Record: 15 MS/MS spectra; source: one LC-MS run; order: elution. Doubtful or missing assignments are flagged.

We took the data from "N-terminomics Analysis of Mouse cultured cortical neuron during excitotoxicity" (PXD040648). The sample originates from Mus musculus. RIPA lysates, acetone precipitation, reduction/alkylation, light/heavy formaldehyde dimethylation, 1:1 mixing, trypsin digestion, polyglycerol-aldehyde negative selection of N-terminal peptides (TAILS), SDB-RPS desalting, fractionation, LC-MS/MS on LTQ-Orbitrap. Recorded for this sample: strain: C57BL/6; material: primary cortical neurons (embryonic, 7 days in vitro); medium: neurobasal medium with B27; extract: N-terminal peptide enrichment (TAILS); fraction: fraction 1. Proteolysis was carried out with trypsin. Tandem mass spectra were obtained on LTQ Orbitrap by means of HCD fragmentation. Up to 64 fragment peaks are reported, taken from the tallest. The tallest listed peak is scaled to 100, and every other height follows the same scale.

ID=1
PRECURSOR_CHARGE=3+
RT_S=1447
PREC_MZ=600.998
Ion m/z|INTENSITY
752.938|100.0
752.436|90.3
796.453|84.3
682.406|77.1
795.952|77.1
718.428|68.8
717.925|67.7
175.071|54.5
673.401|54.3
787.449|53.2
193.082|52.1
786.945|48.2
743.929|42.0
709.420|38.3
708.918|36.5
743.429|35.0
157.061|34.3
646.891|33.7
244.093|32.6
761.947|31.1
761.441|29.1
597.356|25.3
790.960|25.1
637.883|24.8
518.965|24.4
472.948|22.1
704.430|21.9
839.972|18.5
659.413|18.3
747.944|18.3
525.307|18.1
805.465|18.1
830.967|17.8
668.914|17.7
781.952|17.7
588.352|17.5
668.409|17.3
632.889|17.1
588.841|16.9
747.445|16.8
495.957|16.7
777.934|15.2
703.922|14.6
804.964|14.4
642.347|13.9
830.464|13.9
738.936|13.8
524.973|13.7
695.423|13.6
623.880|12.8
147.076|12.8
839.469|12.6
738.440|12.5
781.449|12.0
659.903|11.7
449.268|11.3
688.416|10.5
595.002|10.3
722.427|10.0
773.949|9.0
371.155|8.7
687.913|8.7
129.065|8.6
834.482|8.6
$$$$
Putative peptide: EGTTPK[Dimethyl]PK[Dimethyl]RAAVAASSSS (0.30)
Fragment ions:
175.071 → y2-H2O
193.082 → y2
371.155 → b4-H2O
588.352 → b11-H2O^2+
588.841 → b11-NH3^2+
595.002 → precursor-H2O^3+
597.356 → b11^2+
637.883 → b12-H2O^2+
642.347 → b6
646.891 → b12^2+
673.401 → b13-H2O^2+
682.406 → b13^2+
708.918 → b14-H2O^2+
709.420 → b14-NH3^2+
717.925 → b14^2+
718.428 → b14^2+ iso1
752.436 → b15-H2O^2+
752.938 → b15-NH3^2+
761.441 → b15^2+
761.947 → b15^2+ iso1
795.952 → b16-H2O^2+
796.453 → b16-NH3^2+
804.964 → b16^2+
805.465 → b16^2+ iso1
839.469 → b17-H2O^2+
839.972 → b17-H2O^2+ iso1

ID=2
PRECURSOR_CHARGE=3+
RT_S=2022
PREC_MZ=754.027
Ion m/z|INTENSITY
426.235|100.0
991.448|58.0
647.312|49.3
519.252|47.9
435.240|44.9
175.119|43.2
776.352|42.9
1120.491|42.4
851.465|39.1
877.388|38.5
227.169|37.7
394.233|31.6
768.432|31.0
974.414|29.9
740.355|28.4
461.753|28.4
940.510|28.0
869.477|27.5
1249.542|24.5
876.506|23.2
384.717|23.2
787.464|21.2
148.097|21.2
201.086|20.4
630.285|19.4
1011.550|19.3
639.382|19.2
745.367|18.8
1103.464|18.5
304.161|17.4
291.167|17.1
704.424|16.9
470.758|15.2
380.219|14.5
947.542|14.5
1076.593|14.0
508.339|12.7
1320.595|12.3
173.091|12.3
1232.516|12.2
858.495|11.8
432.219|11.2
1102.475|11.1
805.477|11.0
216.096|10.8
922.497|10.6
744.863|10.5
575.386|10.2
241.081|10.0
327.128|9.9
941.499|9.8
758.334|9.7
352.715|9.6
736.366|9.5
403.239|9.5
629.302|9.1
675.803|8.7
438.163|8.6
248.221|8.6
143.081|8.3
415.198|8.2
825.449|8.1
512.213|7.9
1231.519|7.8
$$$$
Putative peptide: [Dimethyl:2H(4)]-M[Oxidation]K[Dimethyl:2H(4)]PAMETAAEENTEQSQER (0.75); else [Dimethyl:2H(4)]-MK[Dimethyl:2H(4)]PAM[Oxidation]ETAAEENTEQSQER (0.10)
Same sequence; the site is what is uncertain.
Protein: Neuronal membrane glycoprotein M6-b (Gpm6b, P35803)
Fragment ions, taking the likeliest candidate:
143.081 → AA internal
173.091 → TA internal
175.119 → y1
201.086 → AE internal
216.096 → NT internal
304.161 → y2
384.717 → b6^2+
415.198 → y3-NH3
426.235 → b7-H2O^2+
432.219 → y3
435.240 → b7^2+
461.753 → b8-H2O^2+
470.758 → b8^2+
508.339 → b4
519.252 → y4
575.386 → b5-CH4SO
629.302 → y5-H2O
630.285 → y5-NH3
639.382 → b5
647.312 → y5
704.424 → b6-CH4SO
758.334 → y6-H2O
768.432 → b6
776.352 → y6
805.477 → b7-CH4SO
851.465 → b7-H2O
869.477 → b7
876.506 → b8-CH4SO
877.388 → y7
922.497 → b8-H2O
940.510 → b8
947.542 → b9-CH4SO
974.414 → y8-NH3
991.448 → y8
1011.550 → b9
1076.593 → b10-CH4SO
1102.475 → y9-H2O
1103.464 → y9-NH3
1120.491 → y9
1231.519 → y10-H2O
1232.516 → y10-NH3
1249.542 → y10

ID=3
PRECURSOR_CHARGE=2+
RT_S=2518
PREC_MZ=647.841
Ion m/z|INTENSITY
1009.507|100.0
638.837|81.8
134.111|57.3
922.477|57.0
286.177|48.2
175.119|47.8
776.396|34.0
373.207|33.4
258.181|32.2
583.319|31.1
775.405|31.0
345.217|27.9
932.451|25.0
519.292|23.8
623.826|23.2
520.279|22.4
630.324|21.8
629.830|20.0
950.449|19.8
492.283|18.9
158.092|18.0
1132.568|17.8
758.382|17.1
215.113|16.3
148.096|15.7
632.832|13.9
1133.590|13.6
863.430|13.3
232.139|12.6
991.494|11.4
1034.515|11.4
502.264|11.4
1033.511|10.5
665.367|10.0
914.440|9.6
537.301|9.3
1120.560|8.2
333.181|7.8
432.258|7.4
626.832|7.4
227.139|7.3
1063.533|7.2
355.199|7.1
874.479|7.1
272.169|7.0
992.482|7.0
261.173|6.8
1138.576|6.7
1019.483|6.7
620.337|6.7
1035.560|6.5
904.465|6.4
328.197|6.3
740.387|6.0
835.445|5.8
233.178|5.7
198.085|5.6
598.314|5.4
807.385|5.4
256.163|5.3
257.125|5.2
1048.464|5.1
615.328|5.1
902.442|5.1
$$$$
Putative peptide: SK[Butyryl]SFQQSSLGR (0.30)
Fragment ions:
158.092 → y1-NH3
175.119 → y1
215.113 → y2-NH3
232.139 → y2
257.125 → QQ internal
258.181 → a2
286.177 → b2
328.197 → y3-NH3
345.217 → a3
355.199 → b3-H2O
373.207 → b3
432.258 → y4
492.283 → a4
502.264 → b4-H2O
519.292 → y5
520.279 → b4
630.324 → b5-H2O
638.837 → precursor-H2O^2+
758.382 → b6-H2O
775.405 → y7
776.396 → b6
863.430 → b7
904.465 → y8-H2O
922.477 → y8
932.451 → b8-H2O
950.449 → b8
991.494 → y9-H2O
992.482 → y9-NH3
1009.507 → y9
1063.533 → b9
1120.560 → b10

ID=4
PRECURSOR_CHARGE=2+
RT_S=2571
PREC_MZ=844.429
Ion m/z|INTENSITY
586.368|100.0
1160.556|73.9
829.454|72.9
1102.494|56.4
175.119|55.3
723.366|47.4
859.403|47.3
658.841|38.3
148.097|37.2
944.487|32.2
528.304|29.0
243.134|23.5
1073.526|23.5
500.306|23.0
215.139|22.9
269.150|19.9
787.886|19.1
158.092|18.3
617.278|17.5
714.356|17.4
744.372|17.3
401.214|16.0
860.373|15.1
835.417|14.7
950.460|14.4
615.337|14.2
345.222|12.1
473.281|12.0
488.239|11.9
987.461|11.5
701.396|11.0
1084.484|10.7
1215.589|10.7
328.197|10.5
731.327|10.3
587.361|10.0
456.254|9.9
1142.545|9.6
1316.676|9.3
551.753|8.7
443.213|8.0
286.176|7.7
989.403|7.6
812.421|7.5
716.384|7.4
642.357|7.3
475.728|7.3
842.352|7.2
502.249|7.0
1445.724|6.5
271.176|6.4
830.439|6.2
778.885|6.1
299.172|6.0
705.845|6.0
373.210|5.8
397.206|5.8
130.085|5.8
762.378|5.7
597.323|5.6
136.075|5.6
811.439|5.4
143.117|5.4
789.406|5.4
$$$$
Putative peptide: LEEK[Dimethyl]SEDQDLQGLR (0.90)
Stretches of unproven order: G12-L13
Fragment ions:
158.092 → y1-NH3
175.119 → y1
215.139 → a2
243.134 → b2
271.176 → y2-NH3
286.176 → EK[Dimethyl] internal
299.172 → LQG internal
328.197 → y3-NH3
345.222 → y3
373.210 → EK[Dimethyl]S internal
456.254 → y4-NH3
473.281 → y4
488.239 → K[Dimethyl]SED internal
500.306 → a4
502.249 → EEK[Dimethyl]S internal
528.304 → b4
551.753 → b9^2+
586.368 → y5
597.323 → b5-H2O
615.337 → b5
658.841 → y11^2+
701.396 → y6
714.356 → y12-H2O^2+
716.384 → a6
723.366 → y12^2+
744.372 → b6
778.885 → y13-H2O^2+
787.886 → y13^2+
811.439 → y7-H2O
812.421 → y7-NH3
829.454 → y7
835.417 → precursor-H2O^2+
859.403 → b7
944.487 → y8
987.461 → b8
1073.526 → y9
1084.484 → b9-H2O
1102.494 → b9
1142.545 → y10-H2O
1160.556 → y10
1215.589 → b10
1316.676 → y11
1445.724 → y12

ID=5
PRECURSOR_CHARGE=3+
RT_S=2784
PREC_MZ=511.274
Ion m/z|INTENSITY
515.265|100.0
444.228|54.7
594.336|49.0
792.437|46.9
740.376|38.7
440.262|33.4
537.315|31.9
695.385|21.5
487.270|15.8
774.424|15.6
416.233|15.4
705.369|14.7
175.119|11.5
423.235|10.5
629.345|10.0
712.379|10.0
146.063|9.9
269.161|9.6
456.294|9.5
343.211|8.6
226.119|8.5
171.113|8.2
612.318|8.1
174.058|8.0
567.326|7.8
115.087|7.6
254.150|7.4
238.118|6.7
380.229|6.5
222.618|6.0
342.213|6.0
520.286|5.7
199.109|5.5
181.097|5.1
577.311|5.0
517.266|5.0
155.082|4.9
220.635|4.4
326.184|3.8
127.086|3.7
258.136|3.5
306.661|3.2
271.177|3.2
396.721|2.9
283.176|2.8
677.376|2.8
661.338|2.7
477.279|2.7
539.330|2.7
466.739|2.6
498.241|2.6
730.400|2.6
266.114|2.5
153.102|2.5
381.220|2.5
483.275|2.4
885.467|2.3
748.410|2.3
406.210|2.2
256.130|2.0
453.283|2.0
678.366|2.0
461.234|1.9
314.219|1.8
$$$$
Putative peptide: MNK[Butyryl]APQPTGPPPAR (0.70)
Fragment ions:
127.086 → GP-CO internal
155.082 → GP internal
171.113 → PT-CO internal
175.119 → y1
181.097 → PT-H2O internal
199.109 → PT internal
220.635 → y4^2+
222.618 → b3^2+
226.119 → PQ internal
238.118 → PTG-H2O internal
256.130 → PTG internal
258.136 → b4^2+
269.161 → y5^2+
306.661 → b5^2+
326.184 → y3-NH3
343.211 → y3
396.721 → y8^2+
416.233 → a3
423.235 → y4-NH3
440.262 → y4
444.228 → b3
461.234 → b8-NH3^2+
487.270 → a4
498.241 → b4-NH3
515.265 → b4
520.286 → y5-NH3
537.315 → y5
577.311 → y6-NH3
594.336 → y6
612.318 → b5
677.376 → y7-H2O
695.385 → y7
712.379 → a6
740.376 → b6
774.424 → y8-H2O
792.437 → y8

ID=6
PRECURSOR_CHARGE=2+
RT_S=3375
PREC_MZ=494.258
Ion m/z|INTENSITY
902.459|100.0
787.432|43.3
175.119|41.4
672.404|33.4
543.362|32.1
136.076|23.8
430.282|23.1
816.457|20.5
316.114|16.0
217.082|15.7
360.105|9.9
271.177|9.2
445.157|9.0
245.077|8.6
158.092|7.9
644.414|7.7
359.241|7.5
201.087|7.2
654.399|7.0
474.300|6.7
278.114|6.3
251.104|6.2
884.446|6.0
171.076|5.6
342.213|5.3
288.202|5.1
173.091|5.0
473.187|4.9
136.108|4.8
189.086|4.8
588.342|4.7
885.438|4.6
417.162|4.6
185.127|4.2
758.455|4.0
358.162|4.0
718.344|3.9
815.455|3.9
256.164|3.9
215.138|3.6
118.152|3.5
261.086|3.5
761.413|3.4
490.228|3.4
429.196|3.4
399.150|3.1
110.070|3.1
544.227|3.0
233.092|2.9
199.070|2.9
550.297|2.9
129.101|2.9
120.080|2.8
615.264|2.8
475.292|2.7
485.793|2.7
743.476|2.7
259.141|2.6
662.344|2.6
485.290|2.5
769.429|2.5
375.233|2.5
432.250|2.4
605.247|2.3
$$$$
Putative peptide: no confident match

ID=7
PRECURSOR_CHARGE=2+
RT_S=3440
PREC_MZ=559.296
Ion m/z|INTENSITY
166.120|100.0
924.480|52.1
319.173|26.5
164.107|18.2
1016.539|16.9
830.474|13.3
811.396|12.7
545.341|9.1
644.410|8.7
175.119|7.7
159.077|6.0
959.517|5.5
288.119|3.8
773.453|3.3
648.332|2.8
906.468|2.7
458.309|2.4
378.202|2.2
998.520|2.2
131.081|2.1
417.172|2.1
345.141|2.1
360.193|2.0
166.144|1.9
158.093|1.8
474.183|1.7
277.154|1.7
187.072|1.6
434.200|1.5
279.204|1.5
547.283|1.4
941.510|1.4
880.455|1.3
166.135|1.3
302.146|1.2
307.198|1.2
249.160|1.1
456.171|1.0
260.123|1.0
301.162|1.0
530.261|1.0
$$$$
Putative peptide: unidentified

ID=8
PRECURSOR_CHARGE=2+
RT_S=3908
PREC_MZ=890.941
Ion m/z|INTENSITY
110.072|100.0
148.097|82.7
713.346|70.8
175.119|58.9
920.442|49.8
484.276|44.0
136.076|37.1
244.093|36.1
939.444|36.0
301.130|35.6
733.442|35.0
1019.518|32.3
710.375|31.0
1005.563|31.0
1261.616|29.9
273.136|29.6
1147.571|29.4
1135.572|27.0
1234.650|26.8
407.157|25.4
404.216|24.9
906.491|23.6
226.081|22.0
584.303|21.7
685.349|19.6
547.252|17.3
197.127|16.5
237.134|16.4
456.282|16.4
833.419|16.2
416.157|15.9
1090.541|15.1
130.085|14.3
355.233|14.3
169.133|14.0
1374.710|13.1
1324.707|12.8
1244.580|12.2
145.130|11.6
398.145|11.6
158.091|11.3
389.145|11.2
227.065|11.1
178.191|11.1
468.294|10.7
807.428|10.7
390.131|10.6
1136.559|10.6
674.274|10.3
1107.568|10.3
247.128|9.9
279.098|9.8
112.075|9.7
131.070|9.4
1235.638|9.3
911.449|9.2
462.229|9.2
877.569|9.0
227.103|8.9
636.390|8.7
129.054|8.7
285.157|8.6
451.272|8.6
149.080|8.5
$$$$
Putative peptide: unidentified

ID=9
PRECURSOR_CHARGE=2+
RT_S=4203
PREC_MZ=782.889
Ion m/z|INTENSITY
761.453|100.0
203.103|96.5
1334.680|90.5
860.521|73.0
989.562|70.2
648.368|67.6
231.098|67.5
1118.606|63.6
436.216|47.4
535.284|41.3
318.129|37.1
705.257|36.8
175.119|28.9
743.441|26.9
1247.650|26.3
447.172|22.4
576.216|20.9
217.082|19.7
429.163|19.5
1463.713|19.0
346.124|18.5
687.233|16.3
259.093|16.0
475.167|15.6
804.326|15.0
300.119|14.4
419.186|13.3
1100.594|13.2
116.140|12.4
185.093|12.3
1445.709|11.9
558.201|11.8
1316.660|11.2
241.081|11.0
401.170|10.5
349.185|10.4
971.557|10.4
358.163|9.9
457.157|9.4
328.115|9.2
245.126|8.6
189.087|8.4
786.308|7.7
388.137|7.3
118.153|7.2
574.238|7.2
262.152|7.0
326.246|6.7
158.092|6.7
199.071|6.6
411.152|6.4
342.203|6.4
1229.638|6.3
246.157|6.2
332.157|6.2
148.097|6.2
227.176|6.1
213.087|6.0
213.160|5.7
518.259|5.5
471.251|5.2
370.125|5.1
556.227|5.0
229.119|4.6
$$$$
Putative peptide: SE[Methyl]SEEEVLLVSSSR (0.85)
Protein: Diphosphoinositol polyphosphate phosphohydrolase 1 (Nudt3, Q9JI46); Stretches of unproven order: S1-E2
Fragment ions:
158.092 → y1-NH3
175.119 → y1
189.087 → SE-CO internal
199.071 → SE-H2O internal
203.103 → a2
213.087 → b2-H2O
213.160 → VL internal
217.082 → SE internal
227.176 → LL internal
229.119 → EV internal
231.098 → b2
241.081 → EE-H2O internal
245.126 → y2-NH3
259.093 → EE internal
262.152 → y2
300.119 → b3-H2O
318.129 → b3
326.246 → VLL internal
328.115 → SEE-H2O internal
332.157 → y3-NH3
342.203 → EVL internal
346.124 → SEE internal
349.185 → y3
358.163 → EEV internal
370.125 → EEE-H2O internal
388.137 → EEE internal
419.186 → y4-NH3
429.163 → b4-H2O
436.216 → y4
447.172 → b4
475.167 → SEEE internal
518.259 → y5-NH3
535.284 → y5
558.201 → b5-H2O
576.216 → b5
648.368 → y6
705.257 → b6
743.441 → y7-H2O
761.453 → y7
804.326 → b7
860.521 → y8
971.557 → y9-H2O
989.562 → y9
1100.594 → y10-H2O
1118.606 → y10
1229.638 → y11-H2O
1247.650 → y11
1316.660 → y12-H2O
1334.680 → y12

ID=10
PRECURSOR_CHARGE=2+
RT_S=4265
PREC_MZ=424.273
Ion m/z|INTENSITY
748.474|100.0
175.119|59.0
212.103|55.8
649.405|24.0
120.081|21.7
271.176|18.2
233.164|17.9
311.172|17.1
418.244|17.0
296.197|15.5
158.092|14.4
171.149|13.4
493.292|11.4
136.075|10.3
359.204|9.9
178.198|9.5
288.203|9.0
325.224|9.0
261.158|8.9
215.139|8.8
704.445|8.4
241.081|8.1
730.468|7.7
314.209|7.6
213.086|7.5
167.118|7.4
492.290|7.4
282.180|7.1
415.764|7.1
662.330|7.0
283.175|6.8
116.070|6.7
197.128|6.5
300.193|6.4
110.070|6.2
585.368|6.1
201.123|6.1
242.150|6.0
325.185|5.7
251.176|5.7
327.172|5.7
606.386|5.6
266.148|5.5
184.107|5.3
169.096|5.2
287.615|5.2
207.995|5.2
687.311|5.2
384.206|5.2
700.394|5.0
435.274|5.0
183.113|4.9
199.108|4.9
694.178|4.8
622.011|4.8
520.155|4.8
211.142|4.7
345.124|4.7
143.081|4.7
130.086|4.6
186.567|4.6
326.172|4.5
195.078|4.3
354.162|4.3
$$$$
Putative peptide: [Dimethyl]-AVTIFIR (0.90)
Protein: T-complex protein 1 subunit epsilon (Cct5, P80316); Stretches of unproven order: none
Fragment ions:
120.081 → F immonium
158.092 → y1-NH3
171.149 → a2
175.119 → y1
183.113 → VT-H2O internal
197.128 → TI-H2O internal
201.123 → VT internal
215.139 → TI internal
233.164 → IF-CO internal
261.158 → IF internal
271.176 → y2-NH3
282.180 → b3-H2O
288.203 → y2
296.197 → VTI-H2O internal
300.193 → b3
314.209 → VTI internal
415.764 → precursor-NH3^2+
418.244 → y3-NH3
435.274 → y3
649.405 → y5
730.468 → y6-H2O
748.474 → y6

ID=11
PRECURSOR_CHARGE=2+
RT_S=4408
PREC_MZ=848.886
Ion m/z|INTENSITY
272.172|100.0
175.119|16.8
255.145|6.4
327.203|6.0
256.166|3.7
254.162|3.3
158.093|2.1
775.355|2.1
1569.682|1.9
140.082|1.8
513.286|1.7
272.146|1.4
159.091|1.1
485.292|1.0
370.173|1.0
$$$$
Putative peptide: [Dimethyl]-VQAWYMDESTADPR (0.90)
Protein: Acireductone dioxygenase (Adi1, Q99JT9); Stretches of unproven order: V1-Q2, Y5-D7, E8-D12
Fragment ions:
158.093 → y1-NH3
159.091 → W immonium
175.119 → y1
254.162 → y2-H2O
255.145 → y2-NH3
256.166 → b2
272.172 → y2
327.203 → b3
370.173 → y3-NH3
513.286 → b4
775.355 → y7

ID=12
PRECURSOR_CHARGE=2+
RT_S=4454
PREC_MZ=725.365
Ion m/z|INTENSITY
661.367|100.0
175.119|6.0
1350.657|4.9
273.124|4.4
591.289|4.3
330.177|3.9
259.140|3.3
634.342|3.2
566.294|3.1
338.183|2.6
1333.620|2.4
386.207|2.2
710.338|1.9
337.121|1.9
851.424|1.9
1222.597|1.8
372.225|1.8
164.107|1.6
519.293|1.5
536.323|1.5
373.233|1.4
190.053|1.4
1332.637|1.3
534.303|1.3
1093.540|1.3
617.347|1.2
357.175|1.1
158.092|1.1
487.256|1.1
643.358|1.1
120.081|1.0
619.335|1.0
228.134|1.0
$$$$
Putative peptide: [Dimethyl]-AQELEGLDVEYR (0.90)
Stretches of unproven order: L4-E5, G6-D8, V9-E10
Fragment ions:
158.092 → y1-NH3
175.119 → y1
228.134 → b2
338.183 → y2
357.175 → b3
566.294 → y4
851.424 → y7
1222.597 → y10
1332.637 → y11-H2O
1333.620 → y11-NH3
1350.657 → y11

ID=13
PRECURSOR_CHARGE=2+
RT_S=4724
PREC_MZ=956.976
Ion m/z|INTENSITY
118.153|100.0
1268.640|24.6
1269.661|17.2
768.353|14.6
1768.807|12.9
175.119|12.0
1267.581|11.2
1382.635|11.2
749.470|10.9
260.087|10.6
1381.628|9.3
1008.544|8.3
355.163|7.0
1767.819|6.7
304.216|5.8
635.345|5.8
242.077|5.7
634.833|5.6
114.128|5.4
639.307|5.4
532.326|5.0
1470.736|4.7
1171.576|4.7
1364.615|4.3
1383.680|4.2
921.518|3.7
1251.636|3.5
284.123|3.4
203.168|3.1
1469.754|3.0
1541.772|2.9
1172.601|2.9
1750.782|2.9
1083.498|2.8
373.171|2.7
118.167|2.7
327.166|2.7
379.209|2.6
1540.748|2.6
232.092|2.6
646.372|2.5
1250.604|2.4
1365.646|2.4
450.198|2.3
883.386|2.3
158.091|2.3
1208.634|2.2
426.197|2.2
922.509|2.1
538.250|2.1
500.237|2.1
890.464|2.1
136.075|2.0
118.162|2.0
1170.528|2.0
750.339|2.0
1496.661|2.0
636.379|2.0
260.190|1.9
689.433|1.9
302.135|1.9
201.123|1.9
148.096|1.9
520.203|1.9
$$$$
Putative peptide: DGSLASNPYSGDLTK[Dimethyl]FGR (0.85)
Stretches of unproven order: D1-S3, S6-N7, P8-Y9, G11-D12, T14-K15, F16-G17
Fragment ions:
136.075 → Y immonium
158.091 → y1-NH3
175.119 → y1
232.092 → a3
242.077 → b3-H2O
260.087 → b3
355.163 → b4-H2O
373.171 → b4
379.209 → y3
426.197 → b5-H2O
520.203 → PYSGD internal
634.833 → y11^2+
636.379 → y5
749.470 → y6
890.464 → y17-H2O^2+
921.518 → y8
1008.544 → y9
1251.636 → y11-NH3
1268.640 → y11
1469.754 → y13
1540.748 → y14

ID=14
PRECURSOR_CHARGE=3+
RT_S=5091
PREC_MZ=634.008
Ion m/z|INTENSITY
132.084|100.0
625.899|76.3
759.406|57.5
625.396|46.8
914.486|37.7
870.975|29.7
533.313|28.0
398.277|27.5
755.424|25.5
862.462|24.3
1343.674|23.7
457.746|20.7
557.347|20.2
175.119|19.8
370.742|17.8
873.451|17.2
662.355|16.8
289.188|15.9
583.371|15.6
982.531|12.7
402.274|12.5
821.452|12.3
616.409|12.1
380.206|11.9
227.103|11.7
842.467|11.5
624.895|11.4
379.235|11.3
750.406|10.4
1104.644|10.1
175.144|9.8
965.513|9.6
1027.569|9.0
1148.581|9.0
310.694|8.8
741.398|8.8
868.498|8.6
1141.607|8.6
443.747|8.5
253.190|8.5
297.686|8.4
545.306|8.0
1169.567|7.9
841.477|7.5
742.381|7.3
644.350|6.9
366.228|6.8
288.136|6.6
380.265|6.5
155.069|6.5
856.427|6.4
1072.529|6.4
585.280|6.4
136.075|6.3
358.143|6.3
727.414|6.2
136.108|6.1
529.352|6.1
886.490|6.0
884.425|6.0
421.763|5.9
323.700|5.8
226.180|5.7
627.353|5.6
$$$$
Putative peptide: [Dimethyl]-MQLK[Dimethyl]PMEINPEMLNK[Dimethyl] (0.90)
Protein: Ubiquitin carboxyl-terminal hydrolase isozyme L1 (Uchl1, Q9R0P9); Stretches of unproven order: P5-E7
Fragment ions:
132.084 → a1
175.144 → y1
227.103 → PE internal
288.136 → b2
289.188 → y2
358.143 → PME internal
380.206 → y6^2+
398.277 → QLK[Dimethyl] internal
402.274 → y3
457.746 → b7^2+
529.352 → a4
533.313 → y4
557.347 → b4
644.350 → y5-H2O
662.355 → y5
741.398 → y6-H2O
742.381 → y6-NH3
750.406 → y12^2+
759.406 → y6
856.427 → y7-NH3
862.462 → y14-NH3^2+
870.975 → y14^2+
873.451 → y7
886.490 → a7
914.486 → b7
1027.569 → b8
1141.607 → b9
1343.674 → y11

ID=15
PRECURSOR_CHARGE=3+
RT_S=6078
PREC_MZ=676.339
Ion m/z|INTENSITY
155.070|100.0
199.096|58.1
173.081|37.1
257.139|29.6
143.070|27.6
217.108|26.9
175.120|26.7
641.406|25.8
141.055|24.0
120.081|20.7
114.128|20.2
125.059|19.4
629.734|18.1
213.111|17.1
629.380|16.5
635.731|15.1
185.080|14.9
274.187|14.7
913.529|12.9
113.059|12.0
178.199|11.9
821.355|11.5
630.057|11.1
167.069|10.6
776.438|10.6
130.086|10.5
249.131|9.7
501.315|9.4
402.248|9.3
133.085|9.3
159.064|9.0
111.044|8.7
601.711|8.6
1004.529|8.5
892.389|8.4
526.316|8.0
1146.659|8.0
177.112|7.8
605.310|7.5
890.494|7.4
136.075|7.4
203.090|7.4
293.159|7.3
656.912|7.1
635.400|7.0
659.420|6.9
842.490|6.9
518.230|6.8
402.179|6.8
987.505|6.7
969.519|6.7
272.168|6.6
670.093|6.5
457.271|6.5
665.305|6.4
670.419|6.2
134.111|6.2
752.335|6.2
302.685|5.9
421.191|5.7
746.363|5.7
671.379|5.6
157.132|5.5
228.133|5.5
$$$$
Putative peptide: [Dimethyl]-LM[Oxidation]NDFSSALNNFQVVQR (0.90)
Protein: Syntaxin-12 (Stx12, Q9ER00); Stretches of unproven order: L1-D4, S7-L9, V15-Q16
Fragment ions:
114.128 → a1
120.081 → F immonium
175.120 → y1
402.248 → y3
501.315 → y4
518.230 → b4
629.380 → y5
665.305 → b5
752.335 → b6
776.438 → y6
821.355 → b7-H2O
890.494 → y7
892.389 → b8-H2O
987.505 → y8-NH3
1004.529 → y8